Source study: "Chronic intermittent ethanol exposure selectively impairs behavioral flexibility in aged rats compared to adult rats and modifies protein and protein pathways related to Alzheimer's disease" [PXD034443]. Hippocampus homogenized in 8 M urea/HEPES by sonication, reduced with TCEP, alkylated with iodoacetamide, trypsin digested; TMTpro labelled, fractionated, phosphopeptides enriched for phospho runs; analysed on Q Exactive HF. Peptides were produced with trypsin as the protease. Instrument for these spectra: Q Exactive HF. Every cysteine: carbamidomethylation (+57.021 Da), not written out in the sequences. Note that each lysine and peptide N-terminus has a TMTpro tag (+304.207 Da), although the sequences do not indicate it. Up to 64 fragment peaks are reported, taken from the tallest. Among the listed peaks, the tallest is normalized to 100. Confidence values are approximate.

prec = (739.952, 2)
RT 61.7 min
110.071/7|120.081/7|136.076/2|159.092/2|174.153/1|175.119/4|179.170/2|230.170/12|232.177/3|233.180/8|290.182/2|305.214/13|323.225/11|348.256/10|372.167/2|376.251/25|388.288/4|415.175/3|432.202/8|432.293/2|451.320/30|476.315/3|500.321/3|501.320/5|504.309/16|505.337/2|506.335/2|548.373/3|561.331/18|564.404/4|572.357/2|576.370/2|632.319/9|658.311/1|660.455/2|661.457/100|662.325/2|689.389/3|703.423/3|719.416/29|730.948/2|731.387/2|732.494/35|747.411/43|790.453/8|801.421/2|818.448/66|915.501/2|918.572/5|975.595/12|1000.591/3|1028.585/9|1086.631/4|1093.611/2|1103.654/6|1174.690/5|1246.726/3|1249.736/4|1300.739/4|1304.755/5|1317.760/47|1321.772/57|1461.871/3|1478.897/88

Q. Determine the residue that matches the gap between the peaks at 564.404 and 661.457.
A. The difference is 97.053, which corresponds to proline (P), residue mass 97.053.

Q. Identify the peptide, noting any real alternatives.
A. AQGWAPLK
Probability correct: 99%
Other possibilities: none close

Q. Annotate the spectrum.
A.
  451.32 y1
  564.40 y2
  661.46 y3
  732.49 y4
  918.57 y5
  975.60 y6
  1103.65 y7
  376.25 b1
  504.31 b2
  561.33 b3
  747.41 b4
  818.45 b5
  915.50 b6
  1028.59 b7
  1086.63 y7-NH3
  801.42 b5-NH3
  348.26 a1
  476.32 a2
  719.42 a4
  790.45 a5
  1000.59 a7
  730.95 p-H2O^2+
  1478.90 p
  372.17 int QGW
  159.09 immonium W
  305.21 whole tag

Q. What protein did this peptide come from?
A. Copine-1 (Cpne1, D4A1R8), residues 514 to 521.

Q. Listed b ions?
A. b1, b2, b3, b4, b5, b6 and b7.

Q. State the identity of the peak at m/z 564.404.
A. The signal at m/z 564.404 is annotated y2: the last 2 residues (LK), charge 1+.

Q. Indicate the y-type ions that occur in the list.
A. y1, y2, y3, y4, y5, y6 and y7.